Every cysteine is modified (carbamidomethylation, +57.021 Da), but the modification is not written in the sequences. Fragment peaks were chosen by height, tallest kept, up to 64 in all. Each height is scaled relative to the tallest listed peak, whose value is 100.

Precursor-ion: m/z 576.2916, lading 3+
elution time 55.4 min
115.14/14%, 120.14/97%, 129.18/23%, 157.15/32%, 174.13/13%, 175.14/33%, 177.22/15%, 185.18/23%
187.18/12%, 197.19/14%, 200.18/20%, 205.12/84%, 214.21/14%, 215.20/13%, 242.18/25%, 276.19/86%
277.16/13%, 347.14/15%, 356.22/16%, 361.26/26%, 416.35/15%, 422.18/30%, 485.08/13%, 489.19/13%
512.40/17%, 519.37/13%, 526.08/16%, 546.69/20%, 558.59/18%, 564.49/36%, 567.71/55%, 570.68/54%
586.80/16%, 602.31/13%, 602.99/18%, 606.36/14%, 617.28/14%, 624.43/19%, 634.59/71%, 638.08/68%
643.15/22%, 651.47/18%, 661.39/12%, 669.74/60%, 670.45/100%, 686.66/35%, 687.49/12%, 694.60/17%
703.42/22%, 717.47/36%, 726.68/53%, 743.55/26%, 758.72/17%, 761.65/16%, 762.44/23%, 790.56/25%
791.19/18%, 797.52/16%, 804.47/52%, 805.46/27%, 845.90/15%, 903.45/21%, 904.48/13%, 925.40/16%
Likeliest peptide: FGAIAGCM[+15.9949]VTEGTIKR (prob. 99%)
Mods: oxidation on M8
Molecular formula: C73H123N21O23S2
Monoisotopic mass: 1725.8542 Da
Mass error: -0.7 ppm
Bond coverage: 11 of 15
Residues the ladder does not order: G6-C7, E11-T13, I14-K15
Peak assignments: 175.14: y1, 416.35: y3, 703.42: y6, 804.47: y7, 903.45: y8, 526.08: y9++, 634.59: y11++, 669.74: y12++, 726.68: y13++, 790.56: y15++, 205.12: b2, 276.19: b3, 157.15: y1-H2O, 187.18: b2-H2O, 570.68: precursor-H2O+++, 120.14: Imm-F, 805.46: y7 M+1, 904.48: y8 M+1

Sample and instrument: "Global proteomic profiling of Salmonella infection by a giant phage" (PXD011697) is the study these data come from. Cells pelleted, boiled in SDS buffer, separated on 12% SDS-PAGE, each lane cut into six slices, reduced (TCEP), alkylated (iodoacetamide), trypsin digested in gel; HPLC-ESI-MS/MS on Orbitrap Fusion Lumos. Sample conditions: organism: Salmonella enterica serovar Typhimurium; material: cells; medium: M9CA medium with glucose. The protease used was trypsin. Instrument for these spectra: Orbitrap Fusion Lumos. Fragment masses are of low resolution, good to about 0.5 m/z.